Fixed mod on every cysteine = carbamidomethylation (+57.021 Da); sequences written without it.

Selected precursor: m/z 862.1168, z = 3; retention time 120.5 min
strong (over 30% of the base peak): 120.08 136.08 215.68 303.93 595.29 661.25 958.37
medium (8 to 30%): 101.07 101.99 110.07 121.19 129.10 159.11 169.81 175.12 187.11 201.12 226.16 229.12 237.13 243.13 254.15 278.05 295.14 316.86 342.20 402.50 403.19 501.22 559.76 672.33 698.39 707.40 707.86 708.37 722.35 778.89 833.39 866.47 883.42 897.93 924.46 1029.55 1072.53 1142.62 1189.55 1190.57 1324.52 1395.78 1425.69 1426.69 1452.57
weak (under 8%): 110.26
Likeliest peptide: DLLVHWCHGAPGVIYMLIQAYK
ID confidence: 90%
Mods: only the fixed ones | Formula: C121H182N30O29S2 | Calculated mass: 2583.3130 Da | Intensity explained: 35% | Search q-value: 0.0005 | Protein match: Glutathione S-transferase LANCL1 (Lancl1, O89112) | Protein positions: 270-291 | Observed mass: 2583.329 Da | Residues whose order the peaks leave open: D1-L2, H5-G9, P11-G12, M16-K22
Peak assignments: 866.47 [y7]; 1029.55 [y8]; 1142.62 [y9]; 1395.78 [y12]; 698.39 [y12^2]; 1072.53 [y18^2]; 229.12 [b2]; 342.20 [b3]; 559.76 [b9^2]; 1189.55 [b10]; 595.29 [b10^2]; 672.33 [b12^2]; 129.10 [y1-18]; 201.12 [a2]; 254.15 [int(PGV)]; 101.07 [immonium Q]; 110.07 [immonium H]; 136.08 [immonium Y]

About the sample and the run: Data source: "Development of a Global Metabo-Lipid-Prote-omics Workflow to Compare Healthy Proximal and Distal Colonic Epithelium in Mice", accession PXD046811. Sample source (organism): Mus musculus. Recorded for this sample: genotype: wild type; health: healthy. Protease: trypsin. MS instrument: Q Exactive HF-X | fragmentation: HCD.